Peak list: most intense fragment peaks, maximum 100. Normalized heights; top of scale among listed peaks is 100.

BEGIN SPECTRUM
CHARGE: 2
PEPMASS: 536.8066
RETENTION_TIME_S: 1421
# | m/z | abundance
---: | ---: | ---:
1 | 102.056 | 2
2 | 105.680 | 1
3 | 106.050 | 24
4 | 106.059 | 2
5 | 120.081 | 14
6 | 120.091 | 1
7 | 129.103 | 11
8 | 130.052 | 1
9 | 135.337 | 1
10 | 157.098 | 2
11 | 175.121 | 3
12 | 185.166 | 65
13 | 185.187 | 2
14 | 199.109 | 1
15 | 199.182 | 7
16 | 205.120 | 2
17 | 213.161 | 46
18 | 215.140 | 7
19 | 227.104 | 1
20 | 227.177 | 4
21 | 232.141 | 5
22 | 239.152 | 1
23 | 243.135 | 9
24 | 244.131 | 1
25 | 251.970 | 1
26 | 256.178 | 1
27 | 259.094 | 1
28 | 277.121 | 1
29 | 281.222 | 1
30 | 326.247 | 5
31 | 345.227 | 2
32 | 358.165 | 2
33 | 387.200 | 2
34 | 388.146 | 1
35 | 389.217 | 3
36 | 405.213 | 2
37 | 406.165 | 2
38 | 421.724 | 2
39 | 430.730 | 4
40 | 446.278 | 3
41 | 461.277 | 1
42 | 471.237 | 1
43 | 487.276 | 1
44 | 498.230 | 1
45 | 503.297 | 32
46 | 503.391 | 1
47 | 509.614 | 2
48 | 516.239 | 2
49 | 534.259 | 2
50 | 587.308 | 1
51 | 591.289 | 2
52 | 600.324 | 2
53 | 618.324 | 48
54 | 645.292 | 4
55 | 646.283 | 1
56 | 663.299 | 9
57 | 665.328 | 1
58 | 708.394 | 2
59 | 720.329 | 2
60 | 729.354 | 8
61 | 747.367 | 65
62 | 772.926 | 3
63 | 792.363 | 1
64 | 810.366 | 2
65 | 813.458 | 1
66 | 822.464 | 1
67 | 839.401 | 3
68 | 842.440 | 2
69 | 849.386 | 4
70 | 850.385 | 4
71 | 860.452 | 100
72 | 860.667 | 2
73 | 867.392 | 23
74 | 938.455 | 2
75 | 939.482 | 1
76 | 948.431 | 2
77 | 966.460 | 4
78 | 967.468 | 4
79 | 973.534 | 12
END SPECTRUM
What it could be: {"VLLEDGTLGR": "confident"}
Theoretical neutral mass: 1071.5924 Da | Share of listed intensity explained: 71% | Bonds covered: 9 of 9 | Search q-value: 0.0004 | Protein match: Enolase (eno, A0A1M6C4K1) | Residues: 26-35 | Cleavage: one end was not made by the enzyme
Matched peaks: 175.121 = y1 +R; 232.141 = y2 +G; 345.227 = y3 +L; 446.278 = y4 +T; 503.297 = y5 +G; 618.324 = y6 +D; 747.367 = y7 +E; 860.452 = y8 +L; 430.730 = y8²⁺; 973.534 = y9 +L; 487.276 = y9²⁺; 213.161 = b2 +VL; 326.247 = b3 +L; 729.354 = y7-H2O; 842.440 = y8-H2O; 421.724 = y8-H2O²⁺; 185.166 = a2; 199.182 = int. LL-CO; 215.140 = int. TL; 227.177 = int. LL; 243.135 = int. LE; 358.165 = int. LED; 102.056 = E immonium

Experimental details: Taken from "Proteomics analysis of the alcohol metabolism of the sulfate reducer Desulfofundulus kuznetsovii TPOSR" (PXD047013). Biological source: Desulfofundulus sp. TPOSR. Sample details: strain: TPOSR (DSM 110707); genome: GCF_011393055.1; material: cells; time: mid-exponential phase. Peptides were produced with trypsin as the protease. Acquisition details: instrument Orbitrap Exploris 480, fragmentation HCD.